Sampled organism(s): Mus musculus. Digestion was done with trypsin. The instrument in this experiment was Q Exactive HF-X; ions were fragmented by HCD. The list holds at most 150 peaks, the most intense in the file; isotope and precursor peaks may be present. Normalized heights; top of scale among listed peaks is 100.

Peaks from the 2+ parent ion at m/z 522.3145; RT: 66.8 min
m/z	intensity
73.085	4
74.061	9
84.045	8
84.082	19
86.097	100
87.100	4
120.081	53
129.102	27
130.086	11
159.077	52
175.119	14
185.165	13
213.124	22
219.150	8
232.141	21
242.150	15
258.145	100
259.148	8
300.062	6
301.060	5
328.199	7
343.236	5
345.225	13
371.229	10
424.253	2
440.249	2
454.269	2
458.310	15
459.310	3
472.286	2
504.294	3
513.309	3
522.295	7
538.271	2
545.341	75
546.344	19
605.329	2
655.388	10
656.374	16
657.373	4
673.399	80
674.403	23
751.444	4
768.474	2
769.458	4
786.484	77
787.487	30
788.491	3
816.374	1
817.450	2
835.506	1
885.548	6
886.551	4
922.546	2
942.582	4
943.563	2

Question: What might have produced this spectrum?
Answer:
1. TGVLQSLLGR: 0.99

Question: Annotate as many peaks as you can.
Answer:
* 175.119 = y1
* 232.141 = y2
* 345.225 = y3
* 458.310 = y4
* 545.341 = y5
* 673.399 = y6
* 786.484 = y7
* 885.548 = y8
* 942.582 = y9
* 159.077 = b2
* 258.145 = b3
* 371.229 = b4
* 328.199 = y3-NH3
* 655.388 = y6-H2O
* 656.374 = y6-NH3
* 768.474 = y7-H2O
* 769.458 = y7-NH3
* 74.061 = a1
* 343.236 = a4
* 513.309 = p-H2O++
* 242.150 = int LQ
* 84.045 = Imm-Q-NH3
* 86.097 = Imm-L/I
* 87.100 = Imm-L/I isotope
* 259.148 = b3 isotope
* 459.310 = y4 isotope
* 546.344 = y5 isotope
* 657.373 = y6-NH3 isotope
* 674.403 = y6 isotope
* 787.487 = y7 isotope
* 788.491 = y7 2nd isotope
* 886.551 = y8 isotope

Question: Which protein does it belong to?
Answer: Mitochondrial Rho GTPase 1 (Rhot1, Q8BG51), residues 445 to 454.

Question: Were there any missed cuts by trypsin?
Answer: Missed sites: 0.

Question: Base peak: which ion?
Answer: m/z: 86.097 | Ion: Imm-L/I | Description: the immonium ion of leucine or isoleucine

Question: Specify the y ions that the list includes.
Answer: y1, y2, y3, y4, y5, y6, y7, y8 and y9.